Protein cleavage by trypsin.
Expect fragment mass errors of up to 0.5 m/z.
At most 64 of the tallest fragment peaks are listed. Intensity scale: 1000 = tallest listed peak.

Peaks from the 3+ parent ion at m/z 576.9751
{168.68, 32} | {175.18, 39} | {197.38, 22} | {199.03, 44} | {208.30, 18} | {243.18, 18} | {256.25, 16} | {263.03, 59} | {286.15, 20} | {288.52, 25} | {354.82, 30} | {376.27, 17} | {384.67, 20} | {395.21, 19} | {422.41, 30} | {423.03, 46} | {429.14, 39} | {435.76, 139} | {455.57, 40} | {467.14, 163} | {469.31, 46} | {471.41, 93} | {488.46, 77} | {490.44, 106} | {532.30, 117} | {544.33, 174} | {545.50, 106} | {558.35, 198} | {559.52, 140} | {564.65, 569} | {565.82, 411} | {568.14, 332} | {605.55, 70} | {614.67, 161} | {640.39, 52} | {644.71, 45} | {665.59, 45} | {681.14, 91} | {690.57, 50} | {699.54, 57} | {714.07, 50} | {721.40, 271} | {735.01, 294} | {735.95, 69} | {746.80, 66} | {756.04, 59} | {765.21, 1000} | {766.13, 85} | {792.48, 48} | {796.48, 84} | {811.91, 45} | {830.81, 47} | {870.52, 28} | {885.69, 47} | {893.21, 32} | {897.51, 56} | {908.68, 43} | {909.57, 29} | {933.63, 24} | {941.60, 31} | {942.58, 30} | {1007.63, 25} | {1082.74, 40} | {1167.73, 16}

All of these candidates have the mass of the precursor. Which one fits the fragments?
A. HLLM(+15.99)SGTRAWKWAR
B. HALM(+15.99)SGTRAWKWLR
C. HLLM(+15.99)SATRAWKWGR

B (HALM(+15.99)SGTRAWKWLR). Matched b and y ions stand at 6 for A, 13 for B and 4 for C.

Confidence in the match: 0.98
Ions assigned:
y1 175.18
b8(2+) 435.76
b4 469.31
b9(2+) 471.41
b10(2+) 564.65
b12(2+) 721.40
y13(2+) 796.48
b8 870.52
b9 941.60